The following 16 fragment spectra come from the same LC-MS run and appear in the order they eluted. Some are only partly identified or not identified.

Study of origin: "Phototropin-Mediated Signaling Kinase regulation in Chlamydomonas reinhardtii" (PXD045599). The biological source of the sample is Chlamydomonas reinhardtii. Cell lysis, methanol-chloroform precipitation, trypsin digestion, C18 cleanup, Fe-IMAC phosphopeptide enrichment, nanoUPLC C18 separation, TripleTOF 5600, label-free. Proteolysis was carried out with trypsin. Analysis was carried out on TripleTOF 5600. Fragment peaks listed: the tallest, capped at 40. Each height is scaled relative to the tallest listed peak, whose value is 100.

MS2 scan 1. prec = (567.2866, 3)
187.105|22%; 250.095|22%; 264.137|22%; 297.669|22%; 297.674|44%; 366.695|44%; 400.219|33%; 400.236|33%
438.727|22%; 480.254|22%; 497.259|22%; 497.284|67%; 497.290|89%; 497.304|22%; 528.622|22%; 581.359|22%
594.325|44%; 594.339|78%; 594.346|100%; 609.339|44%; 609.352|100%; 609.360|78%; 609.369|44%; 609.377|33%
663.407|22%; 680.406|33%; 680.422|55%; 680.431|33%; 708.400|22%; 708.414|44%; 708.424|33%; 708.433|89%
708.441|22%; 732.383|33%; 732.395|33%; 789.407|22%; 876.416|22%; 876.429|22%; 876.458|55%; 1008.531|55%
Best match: RLPGAGGVS[Phospho]GSSPPPGAR - 0.65; or RLPGAGGVSGS[Phospho]SPPPGAR - 0.15; or RLPGAGGVSGSS[Phospho]PPPGAR - 0.10
The site of the modification is ambiguous.
Explained peaks for the first candidate: y6^2 297.67, y4 400.24, y5-NH3 480.25, y11-H3PO4^2 497.26, y5 497.28, a7 581.36, y6 594.34, b7 609.35, a8 680.42, b8 708.41, b12-H3PO4 1008.53

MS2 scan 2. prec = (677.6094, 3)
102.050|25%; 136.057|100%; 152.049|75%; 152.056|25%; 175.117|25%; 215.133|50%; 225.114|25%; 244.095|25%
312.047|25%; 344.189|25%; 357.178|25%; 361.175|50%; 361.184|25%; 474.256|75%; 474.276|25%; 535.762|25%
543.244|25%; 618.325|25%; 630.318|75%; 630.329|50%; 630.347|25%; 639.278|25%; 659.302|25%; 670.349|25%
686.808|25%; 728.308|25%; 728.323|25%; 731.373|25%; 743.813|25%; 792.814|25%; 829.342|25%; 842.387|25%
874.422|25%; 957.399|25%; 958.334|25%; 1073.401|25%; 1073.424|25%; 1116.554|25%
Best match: ELGEGGGGGDEDETSS[Phospho]LGER - 0.60; or ELGEGGGGGDEDETS[Phospho]SLGER - 0.25
The site of the modification is ambiguous.
Explained peaks for the first candidate: y1 175.12, internal GEG 244.10, internal LGEG 357.18, y3 361.18, y4 474.28, b6 543.24, y6-H3PO4 630.32, b8-H2O 639.28, y6 728.31, y7-H3PO4 731.37, y16-H2O^2 792.81, b10 829.34, b12 1073.40, y9 1073.42

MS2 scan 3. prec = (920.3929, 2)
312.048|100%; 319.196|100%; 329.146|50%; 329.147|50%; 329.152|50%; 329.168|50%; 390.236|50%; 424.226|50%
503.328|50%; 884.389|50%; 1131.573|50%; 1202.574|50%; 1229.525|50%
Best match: STAS[Phospho]IAGNDS[Phospho]TGDLAATK - 0.25; or ST[Phospho]ASIAGNDS[Phospho]TGDLAATK - 0.20; or STAS[Phospho]IAGNDST[Phospho]GDLAATK - 0.15; or S[Phospho]TASIAGNDS[Phospho]TGDLAATK - 0.15
The site of the modification is ambiguous.
Explained peaks for the first candidate: y3 319.20, b4-H3PO4 329.15, y4 390.24, y5 503.33, y13-H3PO4 1202.57, y12 1229.53

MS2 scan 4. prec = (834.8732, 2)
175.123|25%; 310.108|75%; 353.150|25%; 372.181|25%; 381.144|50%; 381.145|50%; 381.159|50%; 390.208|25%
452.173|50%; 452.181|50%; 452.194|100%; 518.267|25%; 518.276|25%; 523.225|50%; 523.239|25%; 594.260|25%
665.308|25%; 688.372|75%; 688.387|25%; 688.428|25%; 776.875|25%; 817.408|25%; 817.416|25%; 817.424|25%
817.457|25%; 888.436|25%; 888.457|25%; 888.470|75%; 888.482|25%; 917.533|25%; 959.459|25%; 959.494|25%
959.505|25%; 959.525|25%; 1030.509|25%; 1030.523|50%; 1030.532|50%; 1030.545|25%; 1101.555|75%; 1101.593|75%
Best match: S[Phospho]SGGGAAAAAAEGLQQSR - 0.70; or SS[Phospho]GGGAAAAAAEGLQQSR - 0.20
The site of the modification is ambiguous.
Explained peaks for the first candidate: y3 390.21, y4 518.27, y6 688.37, y7 817.42, y8 888.46, y9 959.49, y10 1030.53, y11 1101.56

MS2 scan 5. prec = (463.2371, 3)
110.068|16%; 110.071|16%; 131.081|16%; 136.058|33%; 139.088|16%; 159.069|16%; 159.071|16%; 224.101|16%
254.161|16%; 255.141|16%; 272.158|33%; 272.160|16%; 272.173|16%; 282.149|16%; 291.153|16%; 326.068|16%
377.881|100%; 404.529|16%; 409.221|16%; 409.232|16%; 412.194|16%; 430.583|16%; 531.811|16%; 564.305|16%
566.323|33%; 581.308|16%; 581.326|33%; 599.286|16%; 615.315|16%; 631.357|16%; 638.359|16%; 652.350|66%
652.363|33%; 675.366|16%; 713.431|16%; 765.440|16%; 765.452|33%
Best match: SAS[Phospho]PSLLATAHPR - 0.95
Monoisotopic mass: 1386.6657 Da
Explained peaks: H immonium 110.07, a2 131.08, y2-H2O 254.16, y2-NH3 255.14, y2 272.17, b3 326.07, y3 409.23, y10^2 531.81, y11-H3PO4^2 566.32, y5 581.31, y11^2 615.32, b7-H3PO4 638.36, y6 652.35, y7 765.44

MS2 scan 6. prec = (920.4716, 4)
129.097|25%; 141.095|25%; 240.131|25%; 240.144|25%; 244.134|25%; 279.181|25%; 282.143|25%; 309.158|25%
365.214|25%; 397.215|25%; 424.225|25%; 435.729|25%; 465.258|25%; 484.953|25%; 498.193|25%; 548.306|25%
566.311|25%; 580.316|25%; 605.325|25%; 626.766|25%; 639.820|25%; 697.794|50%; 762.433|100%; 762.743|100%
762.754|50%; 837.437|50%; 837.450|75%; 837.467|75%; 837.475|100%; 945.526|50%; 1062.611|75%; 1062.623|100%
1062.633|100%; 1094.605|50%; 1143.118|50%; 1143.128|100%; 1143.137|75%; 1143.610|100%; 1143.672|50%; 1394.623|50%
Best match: RRS[Phospho]PSPAT[Phospho]APAAAPPTTPTAAATAATAPKPAPASAPAR - 0.30; or RRS[Phospho]PS[Phospho]PATAPAAAPPTTPTAAATAATAPKPAPASAPAR - 0.15; or RRSPS[Phospho]PAT[Phospho]APAAAPPTTPTAAATAATAPKPAPASAPAR - 0.15
The site of the modification is ambiguous.
Explained peaks for the first candidate: b4-H3PO4^2 240.14, y4-NH3 397.22, b8-H2O^2 498.19, b5-H3PO4 566.31, b11^2 626.77, b13^2 697.79, y9 837.45, y11 1062.61, y24^2 1094.61, y25^2 1143.12, b13 1394.62

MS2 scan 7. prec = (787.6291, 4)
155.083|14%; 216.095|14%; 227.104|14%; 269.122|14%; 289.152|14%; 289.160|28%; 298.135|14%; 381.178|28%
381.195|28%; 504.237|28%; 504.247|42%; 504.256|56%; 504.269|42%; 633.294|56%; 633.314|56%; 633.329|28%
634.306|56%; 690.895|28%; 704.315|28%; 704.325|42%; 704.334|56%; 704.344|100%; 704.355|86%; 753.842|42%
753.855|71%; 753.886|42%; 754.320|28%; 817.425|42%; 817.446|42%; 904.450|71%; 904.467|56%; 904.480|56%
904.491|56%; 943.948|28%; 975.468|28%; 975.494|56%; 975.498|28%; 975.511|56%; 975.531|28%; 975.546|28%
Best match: S[Phospho]SGVGDRRPSQEGLPGPEASQASLAESQGGR - 0.50; or SS[Phospho]GVGDRRPSQEGLPGPEASQASLAESQGGR - 0.25; or SSGVGDRRPS[Phospho]QEGLPGPEASQASLAESQGGR - 0.15
The site of the modification is ambiguous.
Explained peaks for the first candidate: y3 289.16, internal PGPE 381.18, y5 504.26, y6 633.29, y7 704.33, b14^2 753.84, y8 817.43, y9 904.45, y10 975.49

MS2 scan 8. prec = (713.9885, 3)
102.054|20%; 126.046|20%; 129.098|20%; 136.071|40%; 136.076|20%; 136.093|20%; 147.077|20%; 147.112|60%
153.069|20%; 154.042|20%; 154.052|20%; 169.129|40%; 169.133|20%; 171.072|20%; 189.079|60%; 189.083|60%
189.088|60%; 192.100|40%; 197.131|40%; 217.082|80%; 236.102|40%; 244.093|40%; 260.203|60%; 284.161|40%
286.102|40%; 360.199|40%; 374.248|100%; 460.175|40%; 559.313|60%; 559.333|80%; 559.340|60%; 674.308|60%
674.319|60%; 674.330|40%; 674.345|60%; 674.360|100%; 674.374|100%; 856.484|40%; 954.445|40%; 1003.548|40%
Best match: SESSSPVYTTM[Oxidation]S[Phospho]LDGQNLK - 0.40; or SESSS[Phospho]PVYTTM[Oxidation]SLDGQNLK - 0.15; or SESSSPVYTT[Phospho]M[Oxidation]SLDGQNLK - 0.10; or SESSSPVY[Phospho]TTM[Oxidation]SLDGQNLK - 0.10
The site of the modification is ambiguous.
Explained peaks for the first candidate: E immonium 102.05, Y immonium 136.08, y1 147.11, a2 189.09, b2 217.08, internal SPV 284.16, b3-H2O 286.10, b5-H2O 460.18, y5 559.31, b7 674.31, y6 674.35, y8 954.45

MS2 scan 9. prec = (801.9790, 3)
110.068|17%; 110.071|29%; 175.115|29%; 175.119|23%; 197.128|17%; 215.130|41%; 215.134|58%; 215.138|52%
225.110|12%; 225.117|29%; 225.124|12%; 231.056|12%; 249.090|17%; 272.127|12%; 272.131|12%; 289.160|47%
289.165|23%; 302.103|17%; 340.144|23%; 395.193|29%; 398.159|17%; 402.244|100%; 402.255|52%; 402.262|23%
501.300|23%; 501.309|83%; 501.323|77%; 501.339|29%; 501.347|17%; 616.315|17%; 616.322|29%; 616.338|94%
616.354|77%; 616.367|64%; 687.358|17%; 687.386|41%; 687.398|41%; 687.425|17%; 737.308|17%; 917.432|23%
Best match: ELDMEHYDDS[Phospho]GDDDADVINR - 0.70; or ELDMEHY[Phospho]DDSGDDDADVINR - 0.20
The site of the modification is ambiguous.
Explained peaks for the first candidate: H immonium 110.07, y1 175.12, a2 215.14, b2-H2O 225.12, y2-NH3 272.13, y2 289.16, b3-H2O 340.14, y3 402.24, y4 501.31, y5 616.34, y6 687.39, y8 917.43

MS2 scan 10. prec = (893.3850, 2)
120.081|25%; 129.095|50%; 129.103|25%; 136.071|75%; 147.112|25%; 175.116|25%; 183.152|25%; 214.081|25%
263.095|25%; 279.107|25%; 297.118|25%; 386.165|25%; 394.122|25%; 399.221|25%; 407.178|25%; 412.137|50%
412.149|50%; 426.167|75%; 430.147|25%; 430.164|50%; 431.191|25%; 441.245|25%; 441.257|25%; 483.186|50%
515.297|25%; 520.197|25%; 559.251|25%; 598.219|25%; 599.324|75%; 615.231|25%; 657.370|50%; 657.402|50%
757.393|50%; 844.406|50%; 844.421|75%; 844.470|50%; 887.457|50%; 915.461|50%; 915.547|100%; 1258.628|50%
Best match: T[Phospho]GSSDANSAASGTSAFFK - 0.35; or TGS[Phospho]SDANSAASGTSAFFK - 0.25; or TGSS[Phospho]DANSAASGTSAFFK - 0.20; or TGSSDANS[Phospho]AASGTSAFFK - 0.05
The site of the modification is ambiguous.
Explained peaks for the first candidate: F immonium 120.08, y1-H2O 129.10, y1 147.11, b5-H3PO4 430.16, y3 441.25, y5 599.32, b7-H3PO4 615.23, y7 757.39, y8 844.42, y9 915.46, y13 1258.63

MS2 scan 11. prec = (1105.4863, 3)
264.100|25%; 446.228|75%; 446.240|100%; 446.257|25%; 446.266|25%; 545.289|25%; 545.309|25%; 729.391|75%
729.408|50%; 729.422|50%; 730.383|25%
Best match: IKLVEQALDAM[Oxidation]GDEDS[Phospho]GDEDGDADPSVPSSR - 0.60
Explained peaks: y4 446.24, y5 545.31, y7 729.39

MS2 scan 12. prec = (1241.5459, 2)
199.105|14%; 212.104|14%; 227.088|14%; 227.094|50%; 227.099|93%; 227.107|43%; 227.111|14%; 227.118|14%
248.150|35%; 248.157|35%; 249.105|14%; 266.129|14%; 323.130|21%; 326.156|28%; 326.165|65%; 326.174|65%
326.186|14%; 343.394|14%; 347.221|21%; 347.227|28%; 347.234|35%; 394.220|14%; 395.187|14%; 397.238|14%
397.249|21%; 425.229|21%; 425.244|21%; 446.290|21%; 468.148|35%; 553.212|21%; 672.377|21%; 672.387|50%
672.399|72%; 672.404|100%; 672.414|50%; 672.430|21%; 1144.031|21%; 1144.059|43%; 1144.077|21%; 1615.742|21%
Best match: [Acetyl]-S[Phospho]DDGS[Phospho]IEHQEPNLSVPEVVTK - 0.55
Explained peaks: y2 248.16, y3 347.23, y4 446.29, y6 672.39

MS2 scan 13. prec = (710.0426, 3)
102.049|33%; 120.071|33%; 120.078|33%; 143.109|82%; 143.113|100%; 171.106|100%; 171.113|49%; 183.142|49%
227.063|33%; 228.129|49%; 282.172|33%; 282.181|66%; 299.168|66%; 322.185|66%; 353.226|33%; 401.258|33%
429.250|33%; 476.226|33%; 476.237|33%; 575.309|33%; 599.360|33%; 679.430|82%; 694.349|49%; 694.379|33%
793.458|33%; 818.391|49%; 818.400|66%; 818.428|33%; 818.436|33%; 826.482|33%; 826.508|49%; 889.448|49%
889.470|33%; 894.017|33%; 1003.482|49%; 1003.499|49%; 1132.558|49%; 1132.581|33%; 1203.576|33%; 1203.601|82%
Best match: AVVGAPIAFVAENANEVEEAK - 0.90
Monoisotopic mass: 2127.0848 Da
Explained peaks: F immonium 120.08, b2 171.11, y4 476.24, y5 575.31, y7 818.39, b9 826.48, y9 1003.48

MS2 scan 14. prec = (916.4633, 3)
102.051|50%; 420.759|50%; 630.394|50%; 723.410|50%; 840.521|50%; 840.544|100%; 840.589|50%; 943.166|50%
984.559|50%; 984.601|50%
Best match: GAALLSEVGGGDSGGGAGAAGAGS[Phospho]PISLALAR - 0.30; or GAALLS[Phospho]EVGGGDSGGGAGAAGAGSPISLALAR - 0.25; or GAALLSEVGGGDS[Phospho]GGGAGAAGAGSPISLALAR - 0.05
The site of the modification is ambiguous.
Explained peaks for the first candidate: y6 630.39, b8-H2O 723.41, y8 840.52

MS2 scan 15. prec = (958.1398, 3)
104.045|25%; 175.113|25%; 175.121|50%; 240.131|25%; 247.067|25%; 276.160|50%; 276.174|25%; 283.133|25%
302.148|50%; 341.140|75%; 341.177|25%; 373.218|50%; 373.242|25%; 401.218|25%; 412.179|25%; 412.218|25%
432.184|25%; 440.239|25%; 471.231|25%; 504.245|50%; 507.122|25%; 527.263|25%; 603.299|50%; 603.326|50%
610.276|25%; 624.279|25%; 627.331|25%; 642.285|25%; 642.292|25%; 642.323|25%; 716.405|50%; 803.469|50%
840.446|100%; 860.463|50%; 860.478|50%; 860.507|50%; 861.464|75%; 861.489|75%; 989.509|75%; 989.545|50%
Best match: LGMVPGGEVPGMGALDMEAAEGSIVNNTR - 0.90
Monoisotopic mass: 2871.3565 Da
Explained peaks: y1 175.12, b3 302.15, b4 401.22, y4 504.25, internal PGMGAL 527.26, y5 603.33, y6 716.41, y8 860.46, y9 989.51

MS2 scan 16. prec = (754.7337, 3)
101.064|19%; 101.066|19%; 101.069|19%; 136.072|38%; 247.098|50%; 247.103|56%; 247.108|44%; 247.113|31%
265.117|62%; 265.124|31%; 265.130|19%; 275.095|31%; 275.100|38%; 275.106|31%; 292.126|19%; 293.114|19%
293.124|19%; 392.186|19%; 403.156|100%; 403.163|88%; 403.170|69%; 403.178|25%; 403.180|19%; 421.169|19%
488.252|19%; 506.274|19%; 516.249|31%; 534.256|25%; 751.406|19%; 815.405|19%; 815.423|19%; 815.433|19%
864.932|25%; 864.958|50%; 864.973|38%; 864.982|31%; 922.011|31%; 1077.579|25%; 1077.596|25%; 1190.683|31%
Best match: EYQIVEYFLGSALKDEVMK - 0.90
Monoisotopic mass: 2261.1290 Da
Explained peaks: a2 265.12, b2-H2O 275.10, b2 293.11, internal VEY 392.19, b3-H2O 403.16, b3 421.17, y4-H2O 488.25, y4 506.27, b4-H2O 516.25, b4 534.26, y14^2 815.41, y15^2 864.96, y10 1077.58